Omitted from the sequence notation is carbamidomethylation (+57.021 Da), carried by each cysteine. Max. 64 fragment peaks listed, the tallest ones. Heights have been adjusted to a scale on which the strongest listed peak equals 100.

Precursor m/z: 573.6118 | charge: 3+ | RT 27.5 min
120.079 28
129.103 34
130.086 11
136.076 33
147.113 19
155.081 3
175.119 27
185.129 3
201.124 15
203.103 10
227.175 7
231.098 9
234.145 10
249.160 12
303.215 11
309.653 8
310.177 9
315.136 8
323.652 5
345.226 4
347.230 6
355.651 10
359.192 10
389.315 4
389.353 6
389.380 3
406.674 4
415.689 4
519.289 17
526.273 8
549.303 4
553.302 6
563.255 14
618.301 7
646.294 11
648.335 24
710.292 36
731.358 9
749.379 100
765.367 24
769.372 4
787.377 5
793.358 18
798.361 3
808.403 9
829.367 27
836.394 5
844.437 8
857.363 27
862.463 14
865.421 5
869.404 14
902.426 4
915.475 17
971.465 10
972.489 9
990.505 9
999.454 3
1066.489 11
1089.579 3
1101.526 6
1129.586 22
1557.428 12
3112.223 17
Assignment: YRENM(ox)FITESEKR 0.99
Elemental formula: C73H115N21O25S
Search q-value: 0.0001
From protein: Threonine--tRNA ligase (thrS, A0A0B7GZ01)
Location: 253-265
Fragment ions: 120.079 immonium F, 136.076 immonium Y, 175.119 y1, 203.103 TE-CO internal, 231.098 TE internal, 303.215 y2, 355.651 b5^2, 519.289 y4, 563.255 b4, 646.294 b5-CH4SO, 648.335 y5, 710.292 b5, 749.379 y6, 769.372 y12-H2O^2, 793.358 b6-CH4SO, 829.367 a6, 857.363 b6, 862.463 y7

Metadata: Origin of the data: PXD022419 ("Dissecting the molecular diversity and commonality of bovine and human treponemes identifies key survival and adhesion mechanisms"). Recorded for this sample: organism: Treponema phagedenis; material: cell pellet. The proteins had been digested by trypsin. Acquisition instrument: Q Exactive.